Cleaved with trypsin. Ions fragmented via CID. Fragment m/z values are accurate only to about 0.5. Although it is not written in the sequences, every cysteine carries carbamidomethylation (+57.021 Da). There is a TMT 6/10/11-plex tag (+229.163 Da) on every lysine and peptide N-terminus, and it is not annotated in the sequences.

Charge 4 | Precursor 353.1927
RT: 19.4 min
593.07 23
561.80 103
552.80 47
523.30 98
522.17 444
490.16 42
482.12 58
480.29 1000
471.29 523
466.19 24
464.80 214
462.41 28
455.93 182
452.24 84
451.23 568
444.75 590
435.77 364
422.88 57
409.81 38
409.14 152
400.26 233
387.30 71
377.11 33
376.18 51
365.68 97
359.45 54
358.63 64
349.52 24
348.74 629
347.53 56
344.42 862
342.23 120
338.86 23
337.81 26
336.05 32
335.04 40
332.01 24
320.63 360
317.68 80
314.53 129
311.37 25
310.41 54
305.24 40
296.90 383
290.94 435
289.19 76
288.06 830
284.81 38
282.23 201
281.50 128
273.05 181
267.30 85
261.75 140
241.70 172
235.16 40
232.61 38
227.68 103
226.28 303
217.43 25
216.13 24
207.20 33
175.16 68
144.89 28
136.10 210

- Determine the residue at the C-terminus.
  It is arginine (R).

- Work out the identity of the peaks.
  b7++ (480.29), y2+ (288.06), prec-H2O++++ (348.74), b6++ (444.75), y3+ (451.23), b7-H2O++ (471.29), y4+ (522.17), y5++ or b6+++ (296.90), b7+++ (320.63), y3++ (226.28), b5-H2O++ (400.26), y8++ (464.80), Y immonium (136.10), b2++ (241.70), b5++ (409.14), y4++ (261.75), b8++ (561.80), y4+ isotope (523.30), y3+ isotope (452.24), y1+ (175.16), b2+ (482.12)

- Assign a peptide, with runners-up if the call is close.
  DHPHTAAYLR [almost certain, 99%]

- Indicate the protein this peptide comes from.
  Putative peptidyl-tRNA hydrolase PTRHD1 (Ptrhd1, D3Z4S3), residues 64 to 73.

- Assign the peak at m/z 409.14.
  m/z 409.14 = b5++; the first 5 residues (DHPHT), charge 2+.

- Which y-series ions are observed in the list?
  y1, y2, y3, y4 and y8.

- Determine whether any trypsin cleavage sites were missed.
  Missed cleavages: none.